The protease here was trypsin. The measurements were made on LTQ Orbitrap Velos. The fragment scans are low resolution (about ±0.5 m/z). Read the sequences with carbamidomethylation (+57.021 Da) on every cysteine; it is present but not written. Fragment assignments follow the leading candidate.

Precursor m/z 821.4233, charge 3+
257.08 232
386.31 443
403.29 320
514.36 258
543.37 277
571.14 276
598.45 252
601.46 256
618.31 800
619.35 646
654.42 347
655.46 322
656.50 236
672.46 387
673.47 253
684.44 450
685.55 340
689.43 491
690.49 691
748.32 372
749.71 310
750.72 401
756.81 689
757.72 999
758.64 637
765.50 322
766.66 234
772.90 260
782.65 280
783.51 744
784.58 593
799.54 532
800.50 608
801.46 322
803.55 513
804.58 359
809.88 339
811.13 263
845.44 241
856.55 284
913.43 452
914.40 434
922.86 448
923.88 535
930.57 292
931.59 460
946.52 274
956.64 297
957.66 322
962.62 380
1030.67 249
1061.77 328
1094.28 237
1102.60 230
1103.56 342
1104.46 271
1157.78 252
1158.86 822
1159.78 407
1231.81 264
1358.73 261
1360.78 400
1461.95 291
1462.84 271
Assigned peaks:
y(3) +QQQ	403.29
y(5) +SQ	618.31
b(6)	571.14
b(7) +I	684.44
b(8) +V	783.51
b(20) 2+	1030.67
b(22) 2+ +QQ	1158.86
y(4)-NH3	514.36
y(5)-NH3	601.46
b(8)-H2O	765.50
b(19)-H2O 2+	957.66
a(6)	543.37
y(8) or b(9)	946.52
b(12) or y(11)	1231.81
Proposed peptide: GALVDDIVYTIALTAIQSSQQQQ 0.90
PTMs: none | Molecular formula: C107H176N28O38 | Calculated monoisotopic mass: 2461.2700 Da | Error: -8.9 ppm | Matched intensity: 22% | Bonds covered: 6 of 22 | Observed mass: 2461.248 Da | Stretches of unproven order: G1-D6, Y9-S18, S19-Q20